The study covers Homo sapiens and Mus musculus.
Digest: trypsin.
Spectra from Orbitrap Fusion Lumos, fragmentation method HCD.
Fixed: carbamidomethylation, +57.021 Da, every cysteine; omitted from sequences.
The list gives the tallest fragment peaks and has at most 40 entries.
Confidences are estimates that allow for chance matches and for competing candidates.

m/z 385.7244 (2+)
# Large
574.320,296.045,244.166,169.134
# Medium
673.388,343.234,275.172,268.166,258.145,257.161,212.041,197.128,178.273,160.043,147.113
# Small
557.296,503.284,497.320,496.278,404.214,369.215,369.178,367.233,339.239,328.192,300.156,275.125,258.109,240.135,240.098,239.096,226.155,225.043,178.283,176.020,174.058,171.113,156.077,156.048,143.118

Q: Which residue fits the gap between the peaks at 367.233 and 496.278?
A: The peaks are 129.045 apart, matching glutamate (E) with residue mass 129.043.

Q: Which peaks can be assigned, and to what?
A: 147.113 y1 +K, 275.172 y2 +Q, 404.214 y3 +E, 503.284 y4 +V, 574.320 y5 +A, 673.388 y6 +V, 197.128 b2 +PV, 268.166 b3 +A, 367.233 b4 +V, 496.278 b5 +E, 257.161 y2-H2O, 258.145 y2-NH3, 557.296 y5-NH3, 328.192 y6-H2O^2, 169.134 a2, 339.239 a4, 143.118 int. VA-CO, 171.113 int. VA, 240.098 int. EQ-H2O, 258.109 int. EQ, 300.156 int. AVE

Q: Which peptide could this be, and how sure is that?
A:
1. PVAVEQK: 0.99

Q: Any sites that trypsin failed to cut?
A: None present.

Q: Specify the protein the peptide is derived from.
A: Spindle and kinetochore-associated protein 2 (SKA2, Q8WVK7, Homo sapiens), residues 66 to 72.

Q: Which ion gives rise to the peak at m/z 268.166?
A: m/z 268.166 is labelled b3, which refers to the first 3 residues (PVA), charge 1+.

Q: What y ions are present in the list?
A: y1, y2, y3, y4, y5 and y6.